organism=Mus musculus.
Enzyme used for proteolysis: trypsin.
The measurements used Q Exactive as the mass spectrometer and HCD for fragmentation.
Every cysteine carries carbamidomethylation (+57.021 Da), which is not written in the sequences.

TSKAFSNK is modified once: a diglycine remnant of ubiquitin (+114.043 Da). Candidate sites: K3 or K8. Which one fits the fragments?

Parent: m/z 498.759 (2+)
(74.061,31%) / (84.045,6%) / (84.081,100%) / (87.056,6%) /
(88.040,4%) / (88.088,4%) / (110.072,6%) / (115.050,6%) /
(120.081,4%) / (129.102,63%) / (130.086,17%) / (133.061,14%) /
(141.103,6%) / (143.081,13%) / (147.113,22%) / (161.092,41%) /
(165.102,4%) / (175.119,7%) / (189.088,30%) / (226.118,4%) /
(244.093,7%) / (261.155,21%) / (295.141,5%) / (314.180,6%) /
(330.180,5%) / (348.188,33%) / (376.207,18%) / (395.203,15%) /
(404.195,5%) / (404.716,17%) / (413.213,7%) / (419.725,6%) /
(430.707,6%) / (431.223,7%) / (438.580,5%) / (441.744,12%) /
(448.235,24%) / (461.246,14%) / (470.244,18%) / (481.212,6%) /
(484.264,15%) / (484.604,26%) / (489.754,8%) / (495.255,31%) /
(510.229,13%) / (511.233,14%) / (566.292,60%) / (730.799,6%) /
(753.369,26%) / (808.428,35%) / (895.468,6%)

y3 at 348.188, y4 at 495.255 and y5 at 566.292 will fit K3 but will not fit K8. The site of modification is K3; the peptide is TSK[+114.0429]AFSNK.

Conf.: secure
Fragment matches: 74.061 a1; 84.081 immonium K-NH3; 87.056 immonium N; 120.081 immonium F; 129.102 y1-H2O; 130.086 y1-NH3; 147.113 y1; 161.092 a2; 189.088 b2; 261.155 y2; 314.180 int K[+114.0429]A; 330.180 y3-H2O; 348.188 y3; 404.716 y6^2; 413.213 b3-H2O; 431.223 b3; 448.235 y7^2; 489.754 precursor-H2O^2; 495.255 y4; 566.292 y5; 808.428 y6; 895.468 y7